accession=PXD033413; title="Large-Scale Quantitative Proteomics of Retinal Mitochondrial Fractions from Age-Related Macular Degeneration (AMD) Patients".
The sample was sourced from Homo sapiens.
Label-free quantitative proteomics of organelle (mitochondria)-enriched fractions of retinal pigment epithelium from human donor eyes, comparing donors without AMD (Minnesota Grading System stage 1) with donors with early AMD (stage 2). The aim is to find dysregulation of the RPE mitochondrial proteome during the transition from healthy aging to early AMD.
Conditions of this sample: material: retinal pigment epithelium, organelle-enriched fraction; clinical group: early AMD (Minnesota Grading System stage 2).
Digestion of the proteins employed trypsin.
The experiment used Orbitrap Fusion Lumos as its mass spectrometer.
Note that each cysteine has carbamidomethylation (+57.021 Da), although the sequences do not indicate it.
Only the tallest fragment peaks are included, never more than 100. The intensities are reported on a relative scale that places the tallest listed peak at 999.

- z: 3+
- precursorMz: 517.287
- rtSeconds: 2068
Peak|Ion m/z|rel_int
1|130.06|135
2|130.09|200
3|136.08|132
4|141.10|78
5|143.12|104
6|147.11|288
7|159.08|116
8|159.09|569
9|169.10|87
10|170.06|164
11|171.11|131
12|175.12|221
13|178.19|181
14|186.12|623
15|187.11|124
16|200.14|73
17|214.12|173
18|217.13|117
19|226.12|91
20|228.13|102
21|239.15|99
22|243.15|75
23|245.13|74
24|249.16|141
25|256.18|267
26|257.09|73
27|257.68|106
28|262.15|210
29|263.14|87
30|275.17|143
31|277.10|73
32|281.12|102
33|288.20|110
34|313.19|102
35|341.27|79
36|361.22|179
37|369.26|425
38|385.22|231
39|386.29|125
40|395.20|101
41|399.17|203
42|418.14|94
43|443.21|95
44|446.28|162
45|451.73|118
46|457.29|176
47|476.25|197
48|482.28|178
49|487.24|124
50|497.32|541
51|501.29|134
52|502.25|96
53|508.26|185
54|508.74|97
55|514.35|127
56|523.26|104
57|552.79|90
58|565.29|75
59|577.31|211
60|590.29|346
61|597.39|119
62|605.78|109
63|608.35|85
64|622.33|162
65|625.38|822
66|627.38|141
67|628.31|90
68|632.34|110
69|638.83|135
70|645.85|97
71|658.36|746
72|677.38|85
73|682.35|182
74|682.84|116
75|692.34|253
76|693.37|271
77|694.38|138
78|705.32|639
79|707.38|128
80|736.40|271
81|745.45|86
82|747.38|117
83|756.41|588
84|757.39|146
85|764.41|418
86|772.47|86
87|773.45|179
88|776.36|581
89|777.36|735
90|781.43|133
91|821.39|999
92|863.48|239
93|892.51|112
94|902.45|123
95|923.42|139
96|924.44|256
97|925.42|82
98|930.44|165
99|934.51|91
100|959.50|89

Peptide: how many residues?
Length: 13 residues.

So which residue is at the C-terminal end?
Lysine [K].

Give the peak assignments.
147.11 is y1 +K | 446.28 is y3 +WL | 658.36 is y5 +PD | 256.18 is b2 +VR | 385.22 is b3 +E | 482.28 is b4 +P | 693.37 is b6 +PN | 764.41 is b7 +A | 892.51 is b8 +K | 552.79 is b10++ +PD | 645.85 is b11++ +W | 130.09 is y1-NH3 | 638.83 is y11-H2O++ | 239.15 is b2-NH3 | 747.38 is b7-NH3 | 159.09 is immonium W

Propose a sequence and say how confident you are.
1. VREPPNAKPDWLK (prob. 0.99)

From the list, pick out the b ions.
b2, b3, b4, b6, b7, b8, b10 and b11.

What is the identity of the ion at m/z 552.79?
For m/z 552.79, the assignment is b10++: the first 10 residues (VREPPNAKPD), charge 2+.

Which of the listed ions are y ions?
y1, y3 and y5.